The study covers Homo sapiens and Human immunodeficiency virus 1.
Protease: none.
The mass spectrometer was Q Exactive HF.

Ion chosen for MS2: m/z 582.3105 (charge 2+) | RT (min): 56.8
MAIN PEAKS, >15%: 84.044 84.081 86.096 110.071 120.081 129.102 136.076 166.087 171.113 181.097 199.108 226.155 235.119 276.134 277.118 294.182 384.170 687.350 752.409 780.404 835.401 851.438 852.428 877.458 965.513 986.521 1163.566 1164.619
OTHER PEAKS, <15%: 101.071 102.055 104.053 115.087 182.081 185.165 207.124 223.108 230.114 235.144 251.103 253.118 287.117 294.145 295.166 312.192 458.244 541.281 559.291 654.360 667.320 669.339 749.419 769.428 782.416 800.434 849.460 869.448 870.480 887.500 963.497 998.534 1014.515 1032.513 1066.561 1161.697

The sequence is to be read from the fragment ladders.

The precursor's neutral mass is 1162.606 Da, given m/z 582.3105 and charge 2+.

y ladder as read from the C-terminus, with water plus a proton (19.018) as the base:
y1 166.087: +147.069 = F
y2 294.145: +128.058 = Q
y 852.428: +558.283 = an unresolved gap
y 965.513: +113.085 = L/I
y 1066.561: +101.048 = T
From the final y ion to the whole peptide (MH+): 97.05 = P

For the b series, read from the N-terminus and start from a proton (1.007):
b2 199.108: +198.101 = a gap that may be P + T (this step gives no order)
b3 312.192: +113.084 = L/I
b 769.428: +457.236 = an unresolved gap
b 870.480: +101.052 = T
b 998.534: +128.054 = Q
Last b ion to MH+ minus water: 147.07 = F

Partial sequence: PTL{457.236}TQF. Read L as L or I.

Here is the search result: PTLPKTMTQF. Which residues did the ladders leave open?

457.236: PKTM, 457.236 by calculation
Whole peptide: calculated 1162.606 Da, measured 1162.606.

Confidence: 0.99
Annotated peaks:
84.044,Imm-Q-NH3
84.081,Imm-K-NH3
86.096,Imm-L/I
101.071,Imm-Q
104.053,Imm-M
120.081,Imm-F
166.087,y1+
171.113,a2+
181.097,b2-H2O+
199.108,b2+
226.155,int(PK)
230.114,int(TQ)
276.134,y2-H2O+
277.118,y2-NH3+
294.145,y2+
294.182,b3-H2O+
312.192,b3+
458.244,int(PKTM)
559.291,int(PKTMT)
687.350,int(PKTMTQ)
769.428,b7+
835.401,y7-NH3+
852.428,y7+
870.480,b8+
965.513,y8+
998.534,b9+
1066.561,y9+